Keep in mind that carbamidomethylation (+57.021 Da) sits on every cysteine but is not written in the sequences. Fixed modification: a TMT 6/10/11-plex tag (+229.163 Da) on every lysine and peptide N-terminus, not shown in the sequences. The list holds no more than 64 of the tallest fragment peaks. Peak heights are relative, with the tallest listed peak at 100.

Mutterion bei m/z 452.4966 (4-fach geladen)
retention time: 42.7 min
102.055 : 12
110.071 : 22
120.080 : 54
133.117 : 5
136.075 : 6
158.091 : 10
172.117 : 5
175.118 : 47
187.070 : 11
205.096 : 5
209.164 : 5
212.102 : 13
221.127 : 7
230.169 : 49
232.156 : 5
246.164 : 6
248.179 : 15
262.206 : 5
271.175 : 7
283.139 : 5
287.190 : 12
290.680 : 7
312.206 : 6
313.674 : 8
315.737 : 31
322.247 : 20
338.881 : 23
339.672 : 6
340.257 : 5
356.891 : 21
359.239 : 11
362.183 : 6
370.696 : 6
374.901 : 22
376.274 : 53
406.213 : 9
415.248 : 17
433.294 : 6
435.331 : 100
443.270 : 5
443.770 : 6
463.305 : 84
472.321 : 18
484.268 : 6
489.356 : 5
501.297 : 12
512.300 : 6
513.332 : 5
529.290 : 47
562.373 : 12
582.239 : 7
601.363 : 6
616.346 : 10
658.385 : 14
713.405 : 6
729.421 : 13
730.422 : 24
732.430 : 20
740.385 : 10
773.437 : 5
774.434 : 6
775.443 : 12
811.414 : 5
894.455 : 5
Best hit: GQNPNATFGEVSK (very high, 99%)
Mods: only the fixed ones | Elemental formula: C73[13C]8H129N19[15N]2O25 | Explained intensity: 40% | Bond coverage: 8 of 12 | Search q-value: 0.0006 | Neutral mass: 1805.957 Da
Annotation:
y_1: 376.27
y_2: 463.31
y_2++: 232.16
y_3: 562.37
b_1: 287.19
b_2: 415.25
b_3: 529.29
b_5: 740.39
b_6: 811.41
y_5-H2O: 730.42
b_7-H2O: 894.46
a_3: 501.30
int PNA: 283.14
imm(E): 102.06
imm(F): 120.08
intact tag: 230.17

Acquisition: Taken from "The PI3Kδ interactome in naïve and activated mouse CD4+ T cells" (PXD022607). Species of origin: Mus musculus. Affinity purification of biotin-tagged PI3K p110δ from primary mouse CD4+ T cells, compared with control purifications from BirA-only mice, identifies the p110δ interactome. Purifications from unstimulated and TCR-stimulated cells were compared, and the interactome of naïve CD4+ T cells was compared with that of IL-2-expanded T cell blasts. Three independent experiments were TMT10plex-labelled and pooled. Cleavage enzyme: trypsin. The mass spectrometer used was Q Exactive Plus, with HCD as the fragmentation method.